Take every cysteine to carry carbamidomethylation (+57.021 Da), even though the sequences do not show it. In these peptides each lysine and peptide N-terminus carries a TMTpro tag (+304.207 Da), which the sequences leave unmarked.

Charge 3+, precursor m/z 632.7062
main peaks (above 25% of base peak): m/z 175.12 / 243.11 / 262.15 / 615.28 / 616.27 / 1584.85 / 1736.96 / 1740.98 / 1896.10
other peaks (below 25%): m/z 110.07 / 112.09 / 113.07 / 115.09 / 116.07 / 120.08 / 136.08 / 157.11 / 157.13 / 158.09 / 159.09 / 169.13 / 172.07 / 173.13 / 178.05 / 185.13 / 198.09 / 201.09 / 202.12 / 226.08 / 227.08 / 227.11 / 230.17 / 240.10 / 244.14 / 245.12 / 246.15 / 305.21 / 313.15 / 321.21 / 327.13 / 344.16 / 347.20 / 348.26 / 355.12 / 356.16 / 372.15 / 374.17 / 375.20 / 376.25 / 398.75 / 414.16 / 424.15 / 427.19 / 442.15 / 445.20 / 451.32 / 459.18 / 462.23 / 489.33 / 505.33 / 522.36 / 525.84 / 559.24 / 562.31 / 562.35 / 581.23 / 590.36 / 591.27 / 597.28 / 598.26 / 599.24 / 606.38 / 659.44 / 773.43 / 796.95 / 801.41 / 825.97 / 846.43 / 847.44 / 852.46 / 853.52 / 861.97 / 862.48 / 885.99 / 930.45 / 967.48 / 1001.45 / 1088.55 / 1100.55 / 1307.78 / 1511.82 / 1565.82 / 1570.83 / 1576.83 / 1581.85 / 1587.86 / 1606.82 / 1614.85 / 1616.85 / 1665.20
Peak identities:
175.12  y1
1896.10  precursor
158.09  y1-NH3
112.09  immonium R-NH3
305.21  cleaved tag
347.20  y3
1307.78  b6
376.25  b1
157.11  y1-H2O
846.43  y7
525.84  b4 2+
246.15  y2
590.36  b5 2+
1088.55  y9
348.26  a1
Ranked matches:
  AKLEEQIETAR	high, 90%
Elemental formula: C70[13C]14H144N18[15N]4O26 | Mass error: -0.3 ppm | Backbone bonds with an ion: 8 of 10 | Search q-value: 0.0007 | Stretches of unproven order: L3-E4, I7-E8

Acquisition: Peptides were generated by digestion with trypsin. Data were collected on Orbitrap Exploris 480. These are deconvoluted peaks, so an ion of higher charge, the precursor included, can appear at its 1+ m/z.